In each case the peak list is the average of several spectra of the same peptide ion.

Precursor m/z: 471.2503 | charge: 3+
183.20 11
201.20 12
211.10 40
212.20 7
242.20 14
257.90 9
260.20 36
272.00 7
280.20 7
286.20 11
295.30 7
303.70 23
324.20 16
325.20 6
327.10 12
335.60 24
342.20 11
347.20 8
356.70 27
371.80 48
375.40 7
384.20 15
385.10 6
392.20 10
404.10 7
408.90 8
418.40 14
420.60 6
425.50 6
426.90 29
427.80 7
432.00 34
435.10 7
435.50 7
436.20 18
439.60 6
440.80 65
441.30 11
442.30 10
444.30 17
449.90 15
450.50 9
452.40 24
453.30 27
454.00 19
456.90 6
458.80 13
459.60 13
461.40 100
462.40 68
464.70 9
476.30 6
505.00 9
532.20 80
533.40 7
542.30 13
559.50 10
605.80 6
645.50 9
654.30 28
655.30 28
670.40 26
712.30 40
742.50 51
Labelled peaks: 461.40 = y5+; 532.20 = y6+; 440.80 = b8++; 742.50 = y8+; 371.80 = y8++; 432.00 = b8-H2O++; 670.40 = b6+; 436.20 = y9++; 444.30 = y5-NH3+; 384.20 = b7++; 542.30 = b5+; 645.50 = y7+; 505.00 = b10++; 347.20 = y3+; 476.30 = b9++
Ranking: {"GHSIM(ox)QPLAGGLSK": 0.98}
Mods: oxidation on M5
Formula: C60H102N18O19S
Calculated monoisotopic mass: 1410.7289 Da
Matched intensity: 40%
Order not fixed by the main ion series: G1-M5, L12-K14

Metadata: Organism: Schizosaccharomyces pombe. Peptide fragmentation: CID. The fragment scans are low resolution (about ±0.5 m/z).